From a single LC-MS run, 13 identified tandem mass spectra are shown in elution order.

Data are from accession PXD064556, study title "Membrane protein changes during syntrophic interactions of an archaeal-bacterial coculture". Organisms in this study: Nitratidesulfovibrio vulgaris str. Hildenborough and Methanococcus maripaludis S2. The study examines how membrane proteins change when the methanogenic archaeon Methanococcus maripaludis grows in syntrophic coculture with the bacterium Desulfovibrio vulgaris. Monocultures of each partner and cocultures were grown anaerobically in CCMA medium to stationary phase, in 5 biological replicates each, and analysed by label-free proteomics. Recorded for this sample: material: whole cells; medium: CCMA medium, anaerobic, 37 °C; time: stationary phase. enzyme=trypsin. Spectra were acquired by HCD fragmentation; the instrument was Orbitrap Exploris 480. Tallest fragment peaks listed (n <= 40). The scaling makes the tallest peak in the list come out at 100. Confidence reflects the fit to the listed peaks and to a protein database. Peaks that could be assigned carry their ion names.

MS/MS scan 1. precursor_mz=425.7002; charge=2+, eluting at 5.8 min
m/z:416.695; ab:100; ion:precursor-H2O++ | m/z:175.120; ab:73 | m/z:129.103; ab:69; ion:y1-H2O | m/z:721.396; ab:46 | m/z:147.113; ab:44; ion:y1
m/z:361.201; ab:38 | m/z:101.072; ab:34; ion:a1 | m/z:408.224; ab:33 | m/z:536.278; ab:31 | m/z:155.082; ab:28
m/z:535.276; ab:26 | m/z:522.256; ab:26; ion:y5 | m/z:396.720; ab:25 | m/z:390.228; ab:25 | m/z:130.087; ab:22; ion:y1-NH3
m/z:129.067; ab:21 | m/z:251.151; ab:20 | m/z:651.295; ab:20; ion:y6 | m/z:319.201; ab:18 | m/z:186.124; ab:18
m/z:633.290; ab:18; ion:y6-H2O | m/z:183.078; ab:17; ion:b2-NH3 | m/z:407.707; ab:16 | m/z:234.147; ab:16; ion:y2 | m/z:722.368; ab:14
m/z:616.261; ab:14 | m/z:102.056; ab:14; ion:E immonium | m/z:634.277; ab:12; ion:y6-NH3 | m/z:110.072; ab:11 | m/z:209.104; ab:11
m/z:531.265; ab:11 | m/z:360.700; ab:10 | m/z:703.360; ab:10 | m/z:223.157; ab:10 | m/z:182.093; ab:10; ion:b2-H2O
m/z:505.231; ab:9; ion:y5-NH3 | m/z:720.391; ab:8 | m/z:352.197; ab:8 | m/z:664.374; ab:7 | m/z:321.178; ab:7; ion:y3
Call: QAENSSSK - confident, 99%
Monoisotopic mass: 849.3828 Da; Explained intensity: 44%; Cleavages seen: 5 of 7; Protein: Chemotaxis protein CheA (cheA, Q6LYR1); Protein positions: 534-541; Neutral mass: 849.386 Da

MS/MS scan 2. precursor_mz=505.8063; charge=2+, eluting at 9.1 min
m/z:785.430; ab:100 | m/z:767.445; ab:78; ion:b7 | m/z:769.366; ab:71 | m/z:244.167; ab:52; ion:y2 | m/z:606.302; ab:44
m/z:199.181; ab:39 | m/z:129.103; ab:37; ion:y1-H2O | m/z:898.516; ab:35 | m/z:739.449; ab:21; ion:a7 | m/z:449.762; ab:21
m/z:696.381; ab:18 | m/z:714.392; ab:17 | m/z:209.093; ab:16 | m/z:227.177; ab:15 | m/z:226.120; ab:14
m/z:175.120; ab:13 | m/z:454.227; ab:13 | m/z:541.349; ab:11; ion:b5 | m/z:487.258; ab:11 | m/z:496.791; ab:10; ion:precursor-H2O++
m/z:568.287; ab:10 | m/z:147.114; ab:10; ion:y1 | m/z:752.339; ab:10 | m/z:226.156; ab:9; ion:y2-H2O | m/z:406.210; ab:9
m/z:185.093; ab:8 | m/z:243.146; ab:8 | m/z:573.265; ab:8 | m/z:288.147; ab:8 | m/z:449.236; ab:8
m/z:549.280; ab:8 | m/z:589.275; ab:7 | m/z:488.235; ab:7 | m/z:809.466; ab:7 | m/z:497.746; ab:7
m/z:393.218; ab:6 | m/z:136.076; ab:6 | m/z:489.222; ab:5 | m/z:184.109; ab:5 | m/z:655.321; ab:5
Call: RVVVSPEPK - probable, 90%
Monoisotopic mass: 1009.5920 Da; Explained intensity: 29%; Cleavages seen: 3 of 8; Protein: Elongation factor G (fusA-2, Q72B39); Protein positions: 302-310; Neutral mass: 1009.598 Da

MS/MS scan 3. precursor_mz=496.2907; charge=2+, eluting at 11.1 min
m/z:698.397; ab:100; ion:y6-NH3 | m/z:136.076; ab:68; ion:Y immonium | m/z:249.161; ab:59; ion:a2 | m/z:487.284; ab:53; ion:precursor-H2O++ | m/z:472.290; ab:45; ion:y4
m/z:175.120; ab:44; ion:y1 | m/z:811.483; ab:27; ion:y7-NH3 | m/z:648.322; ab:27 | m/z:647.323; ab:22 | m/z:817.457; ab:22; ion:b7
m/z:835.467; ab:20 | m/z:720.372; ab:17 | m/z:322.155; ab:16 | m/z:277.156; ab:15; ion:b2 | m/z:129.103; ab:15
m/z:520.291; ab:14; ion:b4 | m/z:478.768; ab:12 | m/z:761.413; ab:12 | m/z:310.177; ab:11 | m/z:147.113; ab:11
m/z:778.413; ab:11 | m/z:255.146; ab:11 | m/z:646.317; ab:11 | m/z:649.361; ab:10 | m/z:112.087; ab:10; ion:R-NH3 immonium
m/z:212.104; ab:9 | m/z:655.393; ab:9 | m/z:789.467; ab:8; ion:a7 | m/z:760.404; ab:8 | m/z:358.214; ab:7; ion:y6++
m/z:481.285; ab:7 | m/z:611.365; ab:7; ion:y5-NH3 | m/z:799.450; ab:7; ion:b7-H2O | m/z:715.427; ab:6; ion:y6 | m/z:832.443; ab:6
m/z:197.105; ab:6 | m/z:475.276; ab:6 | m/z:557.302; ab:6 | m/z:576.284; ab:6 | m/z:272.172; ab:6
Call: YLSRPLSR - probable, 90%
Monoisotopic mass: 990.5611 Da; Explained intensity: 64%; Cleavages seen: 3 of 7; Protein: Glycerol-3-phosphate dehydrogenase (DVU_3132, Q726H6); Protein positions: 322-329; Neutral mass: 990.567 Da

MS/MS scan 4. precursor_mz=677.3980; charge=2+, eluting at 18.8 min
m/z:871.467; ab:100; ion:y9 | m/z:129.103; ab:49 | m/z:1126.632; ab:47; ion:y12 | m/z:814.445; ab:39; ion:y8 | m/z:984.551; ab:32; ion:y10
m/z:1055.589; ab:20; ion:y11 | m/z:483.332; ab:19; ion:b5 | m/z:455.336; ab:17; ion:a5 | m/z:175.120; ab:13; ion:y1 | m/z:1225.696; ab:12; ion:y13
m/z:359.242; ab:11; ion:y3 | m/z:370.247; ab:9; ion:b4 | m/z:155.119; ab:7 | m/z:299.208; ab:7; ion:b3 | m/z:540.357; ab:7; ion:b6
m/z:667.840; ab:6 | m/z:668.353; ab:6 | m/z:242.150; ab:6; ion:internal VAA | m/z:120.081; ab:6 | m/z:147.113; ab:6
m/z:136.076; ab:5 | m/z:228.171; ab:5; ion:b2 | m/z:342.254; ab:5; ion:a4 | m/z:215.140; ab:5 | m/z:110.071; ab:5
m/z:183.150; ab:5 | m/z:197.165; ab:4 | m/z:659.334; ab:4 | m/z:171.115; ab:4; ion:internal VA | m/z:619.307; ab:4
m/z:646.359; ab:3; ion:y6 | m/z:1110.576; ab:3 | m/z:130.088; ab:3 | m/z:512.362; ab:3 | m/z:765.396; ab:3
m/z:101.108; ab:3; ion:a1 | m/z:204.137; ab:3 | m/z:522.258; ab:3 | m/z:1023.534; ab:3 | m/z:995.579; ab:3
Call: KVAAIGPATADALR - confident, 99%
Monoisotopic mass: 1352.7776 Da; Explained intensity: 72%; Cleavages seen: 9 of 13; Protein: uroporphyrinogen-III C-methyltransferase (DVU_0734, Q72E45); Protein positions: 336-349; Neutral mass: 1352.781 Da

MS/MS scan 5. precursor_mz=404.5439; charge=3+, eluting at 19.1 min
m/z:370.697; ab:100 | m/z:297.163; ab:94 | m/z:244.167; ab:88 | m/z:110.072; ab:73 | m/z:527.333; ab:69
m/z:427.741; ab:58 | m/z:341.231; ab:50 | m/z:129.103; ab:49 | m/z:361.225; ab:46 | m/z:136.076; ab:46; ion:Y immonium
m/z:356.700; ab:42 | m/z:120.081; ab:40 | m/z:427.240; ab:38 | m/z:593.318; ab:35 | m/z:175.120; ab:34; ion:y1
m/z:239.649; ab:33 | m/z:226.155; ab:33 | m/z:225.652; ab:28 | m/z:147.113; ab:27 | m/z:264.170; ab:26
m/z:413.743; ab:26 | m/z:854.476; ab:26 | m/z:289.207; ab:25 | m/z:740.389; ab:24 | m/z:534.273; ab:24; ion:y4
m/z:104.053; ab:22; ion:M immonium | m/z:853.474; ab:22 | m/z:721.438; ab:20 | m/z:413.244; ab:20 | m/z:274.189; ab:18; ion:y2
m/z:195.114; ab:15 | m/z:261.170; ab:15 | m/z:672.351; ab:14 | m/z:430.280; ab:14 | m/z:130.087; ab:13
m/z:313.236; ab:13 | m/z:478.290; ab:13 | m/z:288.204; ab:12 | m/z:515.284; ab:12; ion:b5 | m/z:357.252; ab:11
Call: TKGLDYMEVR - probable, 90%
Monoisotopic mass: 1210.6016 Da; Explained intensity: 11%; Cleavages seen: 4 of 9; Protein: Formate dehydrogenase, beta subunit, putative (DVU_2481, Q728X1); Protein positions: 132-141; Neutral mass: 1210.610 Da
Likely interfering peptide: RIAHDFLLPK/3 at m/z 403.91, with 147.113 [y1] | 244.167 [y2] | 341.231 [b3] | 357.252 [y3] | 478.290 [b4] | 593.318 [b5] | 853.474 [b7]

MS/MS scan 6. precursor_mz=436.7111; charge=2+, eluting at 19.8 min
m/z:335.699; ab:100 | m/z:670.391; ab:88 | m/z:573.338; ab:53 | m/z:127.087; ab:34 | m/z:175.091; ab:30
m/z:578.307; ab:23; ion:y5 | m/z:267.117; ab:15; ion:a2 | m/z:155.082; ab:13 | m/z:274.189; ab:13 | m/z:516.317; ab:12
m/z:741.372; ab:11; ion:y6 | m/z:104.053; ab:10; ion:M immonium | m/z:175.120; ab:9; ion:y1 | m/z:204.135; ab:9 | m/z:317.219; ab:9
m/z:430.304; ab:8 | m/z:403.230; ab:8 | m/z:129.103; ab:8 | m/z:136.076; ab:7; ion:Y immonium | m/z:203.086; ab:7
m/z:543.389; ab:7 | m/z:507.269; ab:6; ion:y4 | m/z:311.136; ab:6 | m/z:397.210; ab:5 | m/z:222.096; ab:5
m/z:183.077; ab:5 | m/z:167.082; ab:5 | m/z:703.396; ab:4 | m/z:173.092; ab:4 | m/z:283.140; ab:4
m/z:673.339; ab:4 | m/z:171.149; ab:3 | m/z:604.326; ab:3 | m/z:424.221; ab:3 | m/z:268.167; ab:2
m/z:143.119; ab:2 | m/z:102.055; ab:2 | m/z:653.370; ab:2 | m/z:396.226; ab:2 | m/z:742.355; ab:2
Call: MYAFNAR - probable, 90%
Monoisotopic mass: 871.4011 Da; Explained intensity: 15%; Cleavages seen: 4 of 6; Protein: VacJ lipoprotein, putative (DVU_3158, Q726F0); Protein positions: 102-108; Neutral mass: 871.408 Da
Likely interfering peptide: AMPGIEVR/2 at m/z 436.74, with 203.086 [b2] | 274.189 [y2] | 403.230 [y3] | 516.317 [y4] | 573.338 [y5] | 670.391 [y6]

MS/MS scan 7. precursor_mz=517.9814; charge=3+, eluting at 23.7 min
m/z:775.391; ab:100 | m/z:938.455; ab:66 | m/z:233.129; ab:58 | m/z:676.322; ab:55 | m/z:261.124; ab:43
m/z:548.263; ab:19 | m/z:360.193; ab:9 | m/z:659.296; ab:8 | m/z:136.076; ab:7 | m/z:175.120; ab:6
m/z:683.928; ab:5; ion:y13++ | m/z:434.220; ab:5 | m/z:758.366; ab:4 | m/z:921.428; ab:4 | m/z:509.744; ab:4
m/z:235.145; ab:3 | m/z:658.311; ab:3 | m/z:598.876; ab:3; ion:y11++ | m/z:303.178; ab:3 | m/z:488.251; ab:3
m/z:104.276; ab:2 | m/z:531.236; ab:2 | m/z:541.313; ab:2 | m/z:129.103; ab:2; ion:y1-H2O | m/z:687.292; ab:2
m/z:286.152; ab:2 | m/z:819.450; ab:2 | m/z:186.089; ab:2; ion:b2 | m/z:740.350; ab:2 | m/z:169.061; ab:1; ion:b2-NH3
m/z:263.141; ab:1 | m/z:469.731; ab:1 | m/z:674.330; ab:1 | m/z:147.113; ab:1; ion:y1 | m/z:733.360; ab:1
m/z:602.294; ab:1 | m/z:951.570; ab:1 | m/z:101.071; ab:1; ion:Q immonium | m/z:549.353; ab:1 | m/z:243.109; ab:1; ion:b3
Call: GQGIVLREPSVVAVK - probable, 90%
Monoisotopic mass: 1550.9144 Da; Explained intensity: 4%; Cleavages seen: 4 of 14; Protein: Cell shape-determining protein MreB (mreB-1, Q72DZ0); Protein positions: 31-45; Neutral mass: 1550.922 Da

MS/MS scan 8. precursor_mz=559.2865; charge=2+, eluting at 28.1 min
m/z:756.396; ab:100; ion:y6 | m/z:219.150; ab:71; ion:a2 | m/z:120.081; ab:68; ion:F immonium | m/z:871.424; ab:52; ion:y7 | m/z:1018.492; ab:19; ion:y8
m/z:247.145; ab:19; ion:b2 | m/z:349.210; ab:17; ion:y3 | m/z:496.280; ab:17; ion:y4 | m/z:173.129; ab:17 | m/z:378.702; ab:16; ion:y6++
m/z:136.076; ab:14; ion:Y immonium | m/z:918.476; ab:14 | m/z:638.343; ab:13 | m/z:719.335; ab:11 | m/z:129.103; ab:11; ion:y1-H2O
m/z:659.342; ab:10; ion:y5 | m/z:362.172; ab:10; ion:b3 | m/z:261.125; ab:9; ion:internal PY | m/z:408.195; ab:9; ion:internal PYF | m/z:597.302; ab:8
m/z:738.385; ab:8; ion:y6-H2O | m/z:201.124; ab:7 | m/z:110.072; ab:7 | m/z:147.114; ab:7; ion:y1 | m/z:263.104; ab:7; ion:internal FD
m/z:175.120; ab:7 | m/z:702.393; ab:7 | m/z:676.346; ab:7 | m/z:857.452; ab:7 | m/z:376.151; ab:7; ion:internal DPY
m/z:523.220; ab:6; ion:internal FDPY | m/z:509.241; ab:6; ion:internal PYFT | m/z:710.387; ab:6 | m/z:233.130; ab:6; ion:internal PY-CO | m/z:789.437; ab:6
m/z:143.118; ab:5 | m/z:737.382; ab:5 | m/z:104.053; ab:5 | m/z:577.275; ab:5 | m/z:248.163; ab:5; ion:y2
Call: VFDPYFTTK - confident, 99%
Monoisotopic mass: 1116.5492 Da; Explained intensity: 79%; Cleavages seen: 8 of 8; Protein: histidine kinase (zraS, Q725P2); Protein positions: 591-599; Neutral mass: 1116.558 Da

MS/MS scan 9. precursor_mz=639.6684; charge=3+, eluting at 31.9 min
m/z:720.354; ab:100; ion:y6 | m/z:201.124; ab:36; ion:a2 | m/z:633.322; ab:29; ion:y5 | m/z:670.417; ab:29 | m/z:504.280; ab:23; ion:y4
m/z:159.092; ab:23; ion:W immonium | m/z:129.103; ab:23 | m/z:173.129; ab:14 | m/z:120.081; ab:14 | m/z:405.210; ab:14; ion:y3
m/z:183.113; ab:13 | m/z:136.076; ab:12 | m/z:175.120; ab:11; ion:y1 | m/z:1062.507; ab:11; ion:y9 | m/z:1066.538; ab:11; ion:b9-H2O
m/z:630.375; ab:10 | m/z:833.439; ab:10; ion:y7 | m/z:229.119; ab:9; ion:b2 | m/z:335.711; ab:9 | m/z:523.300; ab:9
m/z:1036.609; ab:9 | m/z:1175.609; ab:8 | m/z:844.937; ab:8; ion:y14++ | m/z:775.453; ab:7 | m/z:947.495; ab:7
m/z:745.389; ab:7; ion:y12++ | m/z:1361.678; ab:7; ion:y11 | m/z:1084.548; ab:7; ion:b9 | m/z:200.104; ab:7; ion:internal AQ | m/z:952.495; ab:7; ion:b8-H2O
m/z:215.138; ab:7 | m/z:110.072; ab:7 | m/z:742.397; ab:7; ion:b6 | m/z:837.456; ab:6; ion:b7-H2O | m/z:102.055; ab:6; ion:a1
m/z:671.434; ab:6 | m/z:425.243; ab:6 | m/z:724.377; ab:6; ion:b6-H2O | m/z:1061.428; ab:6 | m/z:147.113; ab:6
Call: EVAQKWLDNISEVTER - confident, 99%
Monoisotopic mass: 1915.9640 Da; Explained intensity: 63%; Cleavages seen: 11 of 15; Protein: S-adenosylmethionine synthase (mat, P0CW63); Protein positions: 381-396; Neutral mass: 1915.983 Da

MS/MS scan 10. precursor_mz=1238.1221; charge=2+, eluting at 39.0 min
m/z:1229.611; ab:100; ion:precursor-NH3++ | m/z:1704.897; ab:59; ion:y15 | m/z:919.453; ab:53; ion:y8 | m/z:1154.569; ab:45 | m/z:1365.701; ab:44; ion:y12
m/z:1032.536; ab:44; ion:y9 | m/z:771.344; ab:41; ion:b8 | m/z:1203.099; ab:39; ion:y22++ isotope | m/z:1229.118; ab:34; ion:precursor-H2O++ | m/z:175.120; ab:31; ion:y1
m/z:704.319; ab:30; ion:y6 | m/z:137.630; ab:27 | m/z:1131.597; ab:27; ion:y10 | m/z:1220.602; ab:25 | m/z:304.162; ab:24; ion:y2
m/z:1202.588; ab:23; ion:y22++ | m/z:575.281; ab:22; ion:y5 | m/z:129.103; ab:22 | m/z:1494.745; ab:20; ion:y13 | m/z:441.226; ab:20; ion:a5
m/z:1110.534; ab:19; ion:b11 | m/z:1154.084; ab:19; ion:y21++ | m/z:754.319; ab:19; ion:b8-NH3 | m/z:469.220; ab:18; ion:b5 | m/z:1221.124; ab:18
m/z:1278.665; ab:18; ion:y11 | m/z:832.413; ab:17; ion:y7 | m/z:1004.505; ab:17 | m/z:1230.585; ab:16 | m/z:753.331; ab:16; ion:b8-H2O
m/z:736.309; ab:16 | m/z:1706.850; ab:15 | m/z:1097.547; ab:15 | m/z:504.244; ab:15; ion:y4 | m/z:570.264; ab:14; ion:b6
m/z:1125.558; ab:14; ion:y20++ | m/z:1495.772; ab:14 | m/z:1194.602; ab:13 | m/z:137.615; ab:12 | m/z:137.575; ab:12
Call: APGGWTSNPLESFVLSKEAAEER - confident, 99%
Monoisotopic mass: 2474.2078 Da; Explained intensity: 74%; Cleavages seen: 18 of 22; Protein: UPF0324 membrane protein DVU_0943 (DVU_0943, Q72DI6); Protein positions: 103-125; Neutral mass: 2474.230 Da

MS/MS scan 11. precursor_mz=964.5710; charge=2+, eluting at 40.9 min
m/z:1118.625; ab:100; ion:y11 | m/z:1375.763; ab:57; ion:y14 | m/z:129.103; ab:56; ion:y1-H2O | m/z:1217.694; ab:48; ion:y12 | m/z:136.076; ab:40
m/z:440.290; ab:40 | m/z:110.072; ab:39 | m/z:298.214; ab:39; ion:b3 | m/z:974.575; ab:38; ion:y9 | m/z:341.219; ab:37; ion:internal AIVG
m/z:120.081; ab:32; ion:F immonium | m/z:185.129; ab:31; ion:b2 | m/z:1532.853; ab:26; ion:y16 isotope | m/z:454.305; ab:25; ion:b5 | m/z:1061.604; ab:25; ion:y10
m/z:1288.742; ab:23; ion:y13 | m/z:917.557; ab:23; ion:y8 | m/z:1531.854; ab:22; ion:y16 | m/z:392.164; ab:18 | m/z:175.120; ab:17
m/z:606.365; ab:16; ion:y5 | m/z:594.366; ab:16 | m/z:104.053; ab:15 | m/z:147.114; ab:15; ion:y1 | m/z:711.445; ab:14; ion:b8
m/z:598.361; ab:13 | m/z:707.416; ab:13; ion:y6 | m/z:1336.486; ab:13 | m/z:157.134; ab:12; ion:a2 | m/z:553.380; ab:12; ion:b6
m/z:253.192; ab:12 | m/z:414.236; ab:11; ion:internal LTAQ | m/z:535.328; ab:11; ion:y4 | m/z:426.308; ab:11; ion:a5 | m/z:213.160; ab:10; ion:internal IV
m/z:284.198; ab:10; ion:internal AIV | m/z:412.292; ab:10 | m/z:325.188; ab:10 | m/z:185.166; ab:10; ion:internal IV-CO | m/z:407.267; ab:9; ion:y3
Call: IAIVGVSAVGSGPLTAQFLK - confident, 99%
Monoisotopic mass: 1927.1142 Da; Explained intensity: 75%; Cleavages seen: 16 of 19; Protein: Response regulator (DVU_0111, Q72FV2); Protein positions: 206-225; Neutral mass: 1927.127 Da

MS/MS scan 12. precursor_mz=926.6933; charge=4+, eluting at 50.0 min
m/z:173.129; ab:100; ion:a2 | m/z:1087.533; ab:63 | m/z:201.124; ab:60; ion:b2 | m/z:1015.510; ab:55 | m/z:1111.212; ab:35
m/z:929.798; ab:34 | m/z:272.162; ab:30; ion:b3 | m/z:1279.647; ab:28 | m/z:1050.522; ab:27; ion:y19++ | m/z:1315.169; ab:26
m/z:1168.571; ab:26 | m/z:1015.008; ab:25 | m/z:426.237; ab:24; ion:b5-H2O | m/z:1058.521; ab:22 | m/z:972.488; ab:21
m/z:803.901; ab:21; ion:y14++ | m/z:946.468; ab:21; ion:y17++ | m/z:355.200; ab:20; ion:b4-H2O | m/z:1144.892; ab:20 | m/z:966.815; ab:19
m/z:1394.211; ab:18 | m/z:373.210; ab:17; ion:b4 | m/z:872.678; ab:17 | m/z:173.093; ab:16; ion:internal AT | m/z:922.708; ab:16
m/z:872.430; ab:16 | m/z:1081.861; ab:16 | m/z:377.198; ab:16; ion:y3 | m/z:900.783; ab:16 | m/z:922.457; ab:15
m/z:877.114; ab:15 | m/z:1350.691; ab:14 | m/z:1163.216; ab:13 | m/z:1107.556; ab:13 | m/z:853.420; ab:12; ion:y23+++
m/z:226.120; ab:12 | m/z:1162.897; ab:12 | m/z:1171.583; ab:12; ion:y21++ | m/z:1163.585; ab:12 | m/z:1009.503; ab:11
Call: SIATASEEQSAASEEIAHAVDEINRITAETSDAMR - probable, 90%
Monoisotopic mass: 3702.7279 Da; Explained intensity: 39%; Cleavages seen: 9 of 34; Protein: Methyl-accepting chemotaxis protein (DVU_1857, Q72AY3); Protein positions: 633-667; Neutral mass: 3702.744 Da

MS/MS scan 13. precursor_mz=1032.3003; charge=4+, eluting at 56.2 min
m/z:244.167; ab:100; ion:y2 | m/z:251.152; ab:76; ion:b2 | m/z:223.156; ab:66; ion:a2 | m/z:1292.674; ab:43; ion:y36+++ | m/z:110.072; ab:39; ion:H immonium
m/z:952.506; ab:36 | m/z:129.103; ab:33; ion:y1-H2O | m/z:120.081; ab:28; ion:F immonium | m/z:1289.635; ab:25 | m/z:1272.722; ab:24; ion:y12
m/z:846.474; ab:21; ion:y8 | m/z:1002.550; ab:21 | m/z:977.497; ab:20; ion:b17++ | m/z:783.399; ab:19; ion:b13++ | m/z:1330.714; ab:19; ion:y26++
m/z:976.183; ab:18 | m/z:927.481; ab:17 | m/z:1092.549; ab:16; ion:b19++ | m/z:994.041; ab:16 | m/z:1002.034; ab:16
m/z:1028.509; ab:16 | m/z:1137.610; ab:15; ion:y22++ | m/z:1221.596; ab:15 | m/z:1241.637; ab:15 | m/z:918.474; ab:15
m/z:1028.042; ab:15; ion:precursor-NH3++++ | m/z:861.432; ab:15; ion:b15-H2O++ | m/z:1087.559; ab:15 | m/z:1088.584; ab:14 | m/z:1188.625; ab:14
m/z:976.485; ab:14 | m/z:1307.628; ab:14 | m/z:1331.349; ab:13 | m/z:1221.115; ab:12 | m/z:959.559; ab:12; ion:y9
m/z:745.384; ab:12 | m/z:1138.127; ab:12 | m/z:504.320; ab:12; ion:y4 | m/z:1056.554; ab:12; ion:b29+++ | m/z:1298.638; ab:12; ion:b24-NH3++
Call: HIMMEMPRPVLMVSSLTTEGAEATLKALELGAVDFIPK - probable, 90%
Monoisotopic mass: 4125.1386 Da; Explained intensity: 65%; Cleavages seen: 11 of 37; Protein: Protein-glutamate methylesterase/protein-glutamine glutaminase 2 (cheB2, P62637); Protein positions: 68-105; Neutral mass: 4125.172 Da